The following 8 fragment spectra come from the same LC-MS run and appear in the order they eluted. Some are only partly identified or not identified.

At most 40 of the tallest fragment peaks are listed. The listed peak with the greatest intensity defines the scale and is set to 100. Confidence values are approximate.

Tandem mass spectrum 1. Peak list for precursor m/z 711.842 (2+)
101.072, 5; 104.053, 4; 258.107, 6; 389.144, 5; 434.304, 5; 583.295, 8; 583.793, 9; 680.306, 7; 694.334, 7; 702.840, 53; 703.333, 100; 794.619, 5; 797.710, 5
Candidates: unassigned

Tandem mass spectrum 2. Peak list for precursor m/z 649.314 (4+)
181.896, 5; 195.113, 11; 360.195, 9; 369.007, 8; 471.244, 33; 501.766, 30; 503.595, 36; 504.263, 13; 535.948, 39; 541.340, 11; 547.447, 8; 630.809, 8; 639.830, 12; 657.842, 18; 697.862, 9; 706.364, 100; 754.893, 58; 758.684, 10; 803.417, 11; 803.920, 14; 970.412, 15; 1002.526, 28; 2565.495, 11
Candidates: {"SGSPEQESWPPPPTNPGASHHAAVR picked at isotope +1": "weak"}
Identified fragments:
181.896, 5 <unknown>; 195.113, 11 <PP internal>; 360.195, 9 <unknown>; 369.007, 8 <unknown>; 471.244, 33 <y14^3>; 501.766, 30 <y10^2>; 503.595, 36 <y15^3>; 504.263, 13 <unknown>; 535.948, 39 <y16^3>; 541.340, 11 <unknown>; 547.447, 8 <unknown>; 630.809, 8 <unknown>; 639.830, 12 <unknown>; 657.842, 18 <y13^2>; 697.862, 9 <unknown>; 706.364, 100 <y14^2>; 754.893, 58 <y15^2>; 758.684, 10 <unknown>; 803.417, 11 <y16^2>; 803.920, 14 <y16^2 13C>; 970.412, 15 <unknown>; 1002.526, 28 <y10>; 2565.495, 11 <unknown>

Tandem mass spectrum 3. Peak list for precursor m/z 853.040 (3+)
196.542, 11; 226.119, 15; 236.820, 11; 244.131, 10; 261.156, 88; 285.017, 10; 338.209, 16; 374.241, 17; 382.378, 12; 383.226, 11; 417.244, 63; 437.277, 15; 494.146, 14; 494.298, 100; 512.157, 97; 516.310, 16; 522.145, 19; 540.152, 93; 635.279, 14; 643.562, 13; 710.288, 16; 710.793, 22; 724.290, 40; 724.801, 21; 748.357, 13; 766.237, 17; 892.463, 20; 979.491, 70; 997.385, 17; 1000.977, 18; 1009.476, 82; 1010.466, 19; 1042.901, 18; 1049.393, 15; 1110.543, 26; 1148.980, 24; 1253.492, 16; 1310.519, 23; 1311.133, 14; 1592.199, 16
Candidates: {"C[Pyro-carbamidomethyl]GDSHPESPVGFGHMSTTGC[Carbamidomethyl]VLNK": "very weak"}
Identified fragments:
196.542, 11 <unknown>; 226.119, 15 <unknown>; 236.820, 11 <unknown>; 244.131, 10 <y2-NH3>; 261.156, 88 <y2>; 285.017, 10 <unknown>; 338.209, 16 <unknown>; 374.241, 17 <y3>; 382.378, 12 <unknown>; 383.226, 11 <unknown>; 417.244, 63 <unknown>; 437.277, 15 <unknown>; 494.146, 14 <unknown>; 494.298, 100 <unknown>; 512.157, 97 <a5>; 516.310, 16 <unknown>; 522.145, 19 <b5-H2O>; 540.152, 93 <b5>; 635.279, 14 <unknown>; 643.562, 13 <unknown>; 710.288, 16 <unknown>; 710.793, 22 <unknown>; 724.290, 40 <b14^2>; 724.801, 21 <unknown>; 748.357, 13 <unknown>; 766.237, 17 <b7>; 892.463, 20 <y8>; 979.491, 70 <y9>; 997.385, 17 <unknown>; 1000.977, 18 <y19-NH3^2>; 1009.476, 82 <y19^2>; 1010.466, 19 <unknown>; 1042.901, 18 <b20^2>; 1049.393, 15 <b10>; 1110.543, 26 <y10>; 1148.980, 24 <b22^2>; 1253.492, 16 <b12>; 1310.519, 23 <b13>; 1311.133, 14 <unknown>; 1592.199, 16 <unknown>

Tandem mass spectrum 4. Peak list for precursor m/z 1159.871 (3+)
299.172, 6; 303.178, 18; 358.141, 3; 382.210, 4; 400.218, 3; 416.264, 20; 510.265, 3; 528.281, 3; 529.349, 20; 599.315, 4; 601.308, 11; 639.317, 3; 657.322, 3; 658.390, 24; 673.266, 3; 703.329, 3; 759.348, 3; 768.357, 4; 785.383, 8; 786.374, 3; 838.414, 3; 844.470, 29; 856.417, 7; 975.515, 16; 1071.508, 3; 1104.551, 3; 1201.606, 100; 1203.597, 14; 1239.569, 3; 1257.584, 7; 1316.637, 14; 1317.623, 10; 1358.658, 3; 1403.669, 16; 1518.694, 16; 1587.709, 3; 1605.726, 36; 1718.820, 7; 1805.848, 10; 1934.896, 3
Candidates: {"VAQTQAGEATGGWTGQESLSDSDPEMWELLQR": "moderate"}
Identified fragments:
299.172, 6 <b3>; 303.178, 18 <y2>; 358.141, 3 <PEM internal>; 382.210, 4 <b4-H2O>; 400.218, 3 <b4>; 416.264, 20 <y3>; 510.265, 3 <b5-H2O>; 528.281, 3 <b5>; 529.349, 20 <y4>; 599.315, 4 <b6>; 601.308, 11 <y9^2>; 639.317, 3 <b7-NH3>; 657.322, 3 <unknown>; 658.390, 24 <y5>; 673.266, 3 <PEMWE internal>; 703.329, 3 <unknown>; 759.348, 3 <unknown>; 768.357, 4 <b8-NH3>; 785.383, 8 <b8>; 786.374, 3 <unknown>; 838.414, 3 <b9-H2O>; 844.470, 29 <y6>; 856.417, 7 <b9>; 975.515, 16 <y7>; 1071.508, 3 <b12>; 1104.551, 3 <y8>; 1201.606, 100 <y9>; 1203.597, 14 <unknown>; 1239.569, 3 <b13-H2O>; 1257.584, 7 <b13>; 1316.637, 14 <y10>; 1317.623, 10 <unknown>; 1358.658, 3 <unknown>; 1403.669, 16 <y11>; 1518.694, 16 <y12>; 1587.709, 3 <y13-H2O>; 1605.726, 36 <y13>; 1718.820, 7 <y14>; 1805.848, 10 <y15>; 1934.896, 3 <y16>

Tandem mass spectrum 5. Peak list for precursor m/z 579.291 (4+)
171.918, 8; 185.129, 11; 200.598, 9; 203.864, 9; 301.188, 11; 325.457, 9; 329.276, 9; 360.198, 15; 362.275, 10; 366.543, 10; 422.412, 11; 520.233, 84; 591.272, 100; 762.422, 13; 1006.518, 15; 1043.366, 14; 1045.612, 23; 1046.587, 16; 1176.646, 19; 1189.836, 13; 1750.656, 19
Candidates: {"LGIPDSHIVLMLADDMAC[Carbamidomethyl]NAR picked at isotope +2": "strong"}
Bond coverage: 5 of 20
Identified fragments:
171.918, 8 <unknown>; 185.129, 11 <LA internal>; 200.598, 9 <unknown>; 203.864, 9 <unknown>; 301.188, 11 <unknown>; 325.457, 9 <unknown>; 329.276, 9 <unknown>; 360.198, 15 <y3>; 362.275, 10 <unknown>; 366.543, 10 <unknown>; 422.412, 11 <unknown>; 520.233, 84 <y4>; 591.272, 100 <y5>; 762.422, 13 <unknown>; 1006.518, 15 <unknown>; 1043.366, 14 <unknown>; 1045.612, 23 <b10>; 1046.587, 16 <unknown>; 1176.646, 19 <b11>; 1189.836, 13 <unknown>; 1750.656, 19 <unknown>

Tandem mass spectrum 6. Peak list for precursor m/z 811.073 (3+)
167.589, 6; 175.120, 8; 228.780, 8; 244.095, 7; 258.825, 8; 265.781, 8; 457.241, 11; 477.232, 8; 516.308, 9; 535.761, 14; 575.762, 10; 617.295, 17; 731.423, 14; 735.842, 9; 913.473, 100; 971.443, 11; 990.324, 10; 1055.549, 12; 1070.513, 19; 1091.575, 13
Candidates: {"SPEEGAWTLVYAAAAPELEGVGGR picked at isotope +1": "weak"}
Identified fragments:
167.589, 6 <unknown>; 175.120, 8 <y1>; 228.780, 8 <unknown>; 244.095, 7 <unknown>; 258.825, 8 <unknown>; 265.781, 8 <unknown>; 457.241, 11 <y9^2>; 477.232, 8 <unknown>; 516.308, 9 <unknown>; 535.761, 14 <unknown>; 575.762, 10 <unknown>; 617.295, 17 <unknown>; 731.423, 14 <unknown>; 735.842, 9 <unknown>; 913.473, 100 <y9>; 971.443, 11 <b9>; 990.324, 10 <unknown>; 1055.549, 12 <y11>; 1070.513, 19 <b10>; 1091.575, 13 <unknown>

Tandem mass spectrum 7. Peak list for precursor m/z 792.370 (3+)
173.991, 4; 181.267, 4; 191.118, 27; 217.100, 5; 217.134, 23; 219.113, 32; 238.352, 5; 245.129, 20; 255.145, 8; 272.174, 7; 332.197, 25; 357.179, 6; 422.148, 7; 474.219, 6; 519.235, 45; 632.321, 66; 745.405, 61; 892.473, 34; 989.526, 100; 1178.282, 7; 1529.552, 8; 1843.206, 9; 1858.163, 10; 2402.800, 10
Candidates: {"AFLAGDC[Carbamidomethyl]LDC[Carbamidomethyl]FNPFLLSC[Carbamidomethyl]PR picked at isotope +2": "strong"}
Bond coverage: 8 of 19
Identified fragments:
173.991, 4 <unknown>; 181.267, 4 <unknown>; 191.118, 27 <a2>; 217.100, 5 <unknown>; 217.134, 23 <PF-CO internal>; 219.113, 32 <b2>; 238.352, 5 <unknown>; 245.129, 20 <PF internal>; 255.145, 8 <y2-NH3>; 272.174, 7 <y2>; 332.197, 25 <b3>; 357.179, 6 <LAGD internal>; 422.148, 7 <C[Carbamidomethyl]FN internal>; 474.219, 6 <unknown>; 519.235, 45 <y4>; 632.321, 66 <y5>; 745.405, 61 <y6>; 892.473, 34 <y7>; 989.526, 100 <y8>; 1178.282, 7 <unknown>; 1529.552, 8 <unknown>; 1843.206, 9 <unknown>; 1858.163, 10 <unknown>; 2402.800, 10 <unknown>

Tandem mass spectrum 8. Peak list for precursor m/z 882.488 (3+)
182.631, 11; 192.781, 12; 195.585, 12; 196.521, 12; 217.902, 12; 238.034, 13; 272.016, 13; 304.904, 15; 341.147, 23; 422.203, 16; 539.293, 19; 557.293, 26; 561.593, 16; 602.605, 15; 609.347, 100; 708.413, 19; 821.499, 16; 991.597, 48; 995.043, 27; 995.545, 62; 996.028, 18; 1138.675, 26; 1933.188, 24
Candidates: {"ELGSAVVPQDPLNWFGILVPHSLR picked at isotope +1": "strong"}
Bond coverage: 7 of 23
Identified fragments:
182.631, 11 <unknown>; 192.781, 12 <unknown>; 195.585, 12 <unknown>; 196.521, 12 <unknown>; 217.902, 12 <unknown>; 238.034, 13 <unknown>; 272.016, 13 <unknown>; 304.904, 15 <unknown>; 341.147, 23 <PQD internal>; 422.203, 16 <unknown>; 539.293, 19 <unknown>; 557.293, 26 <b6>; 561.593, 16 <unknown>; 602.605, 15 <unknown>; 609.347, 100 <y5>; 708.413, 19 <y6>; 821.499, 16 <y7>; 991.597, 48 <y9>; 995.043, 27 <y17^2>; 995.545, 62 <y17^2 13C>; 996.028, 18 <unknown>; 1138.675, 26 <y10>; 1933.188, 24 <unknown>

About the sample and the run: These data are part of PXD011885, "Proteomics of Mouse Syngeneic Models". Origin (species): Mus musculus. Ten commonly used mouse syngeneic tumor models were characterised by proteomics, alongside genomics and transcriptomics, to compare them with human tumors for immuno-oncology model selection. Cells grown in vitro and tumors grown in immunocompetent strain-matched mice were split into membrane-enriched and soluble fractions. These runs are membrane fractions, one per model. Lysis in 100 mM sodium carbonate; 20,000 g pellet as membrane fraction solubilised in RIPA; FASP digestion with trypsin/LysC; nano-LC C18 EASY-Spray column on Q Exactive, label-free (LFQ). Proteins were cut into peptides with trypsin. MS2 spectra: HCD, acquired on Q Exactive.